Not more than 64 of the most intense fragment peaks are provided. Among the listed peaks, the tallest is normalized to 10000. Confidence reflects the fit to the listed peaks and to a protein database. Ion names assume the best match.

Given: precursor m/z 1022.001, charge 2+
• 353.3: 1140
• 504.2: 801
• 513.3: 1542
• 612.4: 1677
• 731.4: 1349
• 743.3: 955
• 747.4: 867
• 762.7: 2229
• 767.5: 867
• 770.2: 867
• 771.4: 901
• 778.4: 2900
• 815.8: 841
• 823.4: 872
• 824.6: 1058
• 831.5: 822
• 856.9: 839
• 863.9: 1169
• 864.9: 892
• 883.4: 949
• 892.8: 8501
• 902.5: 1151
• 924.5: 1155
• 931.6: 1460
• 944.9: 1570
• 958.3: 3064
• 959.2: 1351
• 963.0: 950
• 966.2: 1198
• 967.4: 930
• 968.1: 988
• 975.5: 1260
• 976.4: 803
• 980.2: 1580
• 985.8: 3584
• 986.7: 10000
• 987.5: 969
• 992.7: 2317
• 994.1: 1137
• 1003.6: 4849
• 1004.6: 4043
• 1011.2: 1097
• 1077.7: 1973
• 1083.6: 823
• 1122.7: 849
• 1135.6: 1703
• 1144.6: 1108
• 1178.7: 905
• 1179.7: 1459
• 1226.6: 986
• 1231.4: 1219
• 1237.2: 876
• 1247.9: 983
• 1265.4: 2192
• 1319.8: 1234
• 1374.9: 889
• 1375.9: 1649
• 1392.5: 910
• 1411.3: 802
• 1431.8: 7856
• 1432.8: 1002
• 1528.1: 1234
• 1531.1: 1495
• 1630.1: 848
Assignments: 513.3 [b_5], 612.4 [b_6], 778.4 [y_6], 815.8 [y_15++], 892.8 [y_17++], 1077.7 [y_9], 1374.9 [y_12], 1431.8 [y_13], 1432.8 [y_13 iso1], 1630.1 [y_15]
Putative IDs: {"(+27.99)-C(+57.02)APGVVGPAEADIDFDIIR": "tentative"}

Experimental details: The material is from Homo sapiens. Enzymatic digestion was performed using trypsin. The experiment used CID for fragmentation. Low-resolution MS/MS; allow 0.5 m/z on fragment masses.